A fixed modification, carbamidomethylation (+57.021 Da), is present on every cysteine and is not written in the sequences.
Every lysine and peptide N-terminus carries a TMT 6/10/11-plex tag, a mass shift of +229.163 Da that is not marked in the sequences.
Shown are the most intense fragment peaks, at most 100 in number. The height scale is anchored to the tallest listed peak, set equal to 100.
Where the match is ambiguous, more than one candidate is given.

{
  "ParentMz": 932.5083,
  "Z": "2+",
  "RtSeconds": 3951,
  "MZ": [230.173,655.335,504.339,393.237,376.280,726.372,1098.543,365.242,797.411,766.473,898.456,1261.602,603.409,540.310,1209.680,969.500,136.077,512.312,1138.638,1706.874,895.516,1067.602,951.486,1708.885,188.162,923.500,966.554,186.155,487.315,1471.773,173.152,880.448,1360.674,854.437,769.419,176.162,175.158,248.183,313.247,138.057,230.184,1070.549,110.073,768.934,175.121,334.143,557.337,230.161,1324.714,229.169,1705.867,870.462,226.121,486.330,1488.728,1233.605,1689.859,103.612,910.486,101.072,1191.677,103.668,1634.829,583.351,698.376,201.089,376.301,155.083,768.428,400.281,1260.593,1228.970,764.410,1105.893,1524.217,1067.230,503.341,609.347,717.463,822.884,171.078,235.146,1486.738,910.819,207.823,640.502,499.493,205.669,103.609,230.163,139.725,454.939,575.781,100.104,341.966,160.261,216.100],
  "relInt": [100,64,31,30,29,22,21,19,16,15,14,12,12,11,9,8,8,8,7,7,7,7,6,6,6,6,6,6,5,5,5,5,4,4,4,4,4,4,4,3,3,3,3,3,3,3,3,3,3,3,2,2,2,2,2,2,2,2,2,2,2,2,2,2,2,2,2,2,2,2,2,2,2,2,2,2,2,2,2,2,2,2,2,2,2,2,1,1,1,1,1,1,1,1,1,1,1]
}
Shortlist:
1) YFDAATAEYVQK 0.99
Modifications: only the fixed ones
Molecular formula: C81[13C]8H132N16[15N]2O25
Calculated mass: 1862.9820 Da
Backbone bonds with an ion: 11 of 11
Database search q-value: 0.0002
Source protein: Fructose-1,6-bisphosphatase isozyme 2 (Fbp2, P70695)
Residues: 219-230
Observed mass: 1863.002 Da
Stretches of unproven order: none
What each peak is: [(376.280, "y1"), (504.339, "y2"), (603.409, "y3"), (766.473, "y4"), (895.516, "y5"), (966.554, "y6"), (1067.602, "y7"), (1138.638, "y8"), (1209.680, "y9"), (1324.714, "y10"), (1471.773, "y11"), (393.237, "b1"), (540.310, "b2"), (655.335, "b3"), (726.372, "b4"), (797.411, "b5"), (898.456, "b6"), (969.500, "b7"), (1098.543, "b8"), (1261.602, "b9"), (1360.674, "b10"), (1488.728, "b11"), (486.330, "y2-H2O"), (487.315, "y2-NH3"), (1191.677, "y9-H2O"), (880.448, "b6-H2O"), (951.486, "b7-H2O"), (365.242, "a1"), (512.312, "a2"), (698.376, "a4"), (769.419, "a5"), (870.462, "a6"), (1070.549, "a8"), (1233.605, "a9"), (923.500, "parent-H2O²⁺"), (201.089, "internal AE"), (334.143, "internal FDA"), (101.072, "Q immonium"), (136.077, "Y immonium"), (230.173, "cleaved tag")]

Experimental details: Experimental condition: organism: Mus musculus; material: skin; treatment: vehicle (propylene glycol, ethanol, water); time: 1 week; fraction: 4. The digestion used trypsin. Spectra were acquired by HCD fragmentation; the instrument was Q Exactive.